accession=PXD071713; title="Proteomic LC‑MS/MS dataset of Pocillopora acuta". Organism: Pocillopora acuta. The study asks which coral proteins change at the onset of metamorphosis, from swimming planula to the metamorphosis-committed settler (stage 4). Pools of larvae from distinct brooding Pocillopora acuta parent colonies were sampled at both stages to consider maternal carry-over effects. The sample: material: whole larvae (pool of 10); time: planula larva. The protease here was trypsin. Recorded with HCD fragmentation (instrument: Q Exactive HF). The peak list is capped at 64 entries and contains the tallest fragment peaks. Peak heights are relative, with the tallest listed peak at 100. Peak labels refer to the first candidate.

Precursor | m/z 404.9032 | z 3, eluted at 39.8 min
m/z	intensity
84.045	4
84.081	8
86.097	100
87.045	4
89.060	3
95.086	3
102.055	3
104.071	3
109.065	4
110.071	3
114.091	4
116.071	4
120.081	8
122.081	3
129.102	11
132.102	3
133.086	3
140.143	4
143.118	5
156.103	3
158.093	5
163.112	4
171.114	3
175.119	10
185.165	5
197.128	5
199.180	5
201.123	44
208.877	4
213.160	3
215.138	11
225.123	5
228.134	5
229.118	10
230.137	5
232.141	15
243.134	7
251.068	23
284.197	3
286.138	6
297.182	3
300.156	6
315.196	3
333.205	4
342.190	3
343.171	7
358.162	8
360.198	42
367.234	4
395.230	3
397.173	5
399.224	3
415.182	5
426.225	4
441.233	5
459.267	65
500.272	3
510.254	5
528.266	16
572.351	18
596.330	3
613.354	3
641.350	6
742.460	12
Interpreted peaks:
| m/z | ion |
|---|---|
| 84.045 | imm E-H2O |
| 86.097 | imm L/I |
| 102.055 | imm E |
| 143.118 | LG-CO internal |
| 158.093 | y1-NH3 |
| 171.114 | LG internal |
| 175.119 | y1 |
| 185.165 | IV-CO internal |
| 201.123 | a2 |
| 213.160 | IV internal |
| 215.138 | IE-CO internal |
| 225.123 | IE-H2O internal |
| 228.134 | VQ internal |
| 229.118 | b2 |
| 230.137 | y4²⁺ |
| 232.141 | y2 |
| 243.134 | IE internal |
| 284.197 | LGL internal |
| 300.156 | ELG internal |
| 342.190 | y3-H2O |
| 343.171 | y3-NH3 |
| 358.162 | b3 |
| 360.198 | y3 |
| 399.224 | p-NH3³⁺ |
| 459.267 | y4 |
| 500.272 | a5 |
| 510.254 | b5-H2O |
| 528.266 | b5 |
| 572.351 | y5 |
| 613.354 | a6 |
| 641.350 | b6 |
| 742.460 | y7 |
Hits:
1. DIELGLIVQGR, probability 0.99
Mods: none
Molecular formula: C53H93N15O17
Calculated monoisotopic mass: 1211.6874 Da
Error: +0.3 ppm
Bond coverage: 9 of 10
Residues the ladder does not order: D1-I2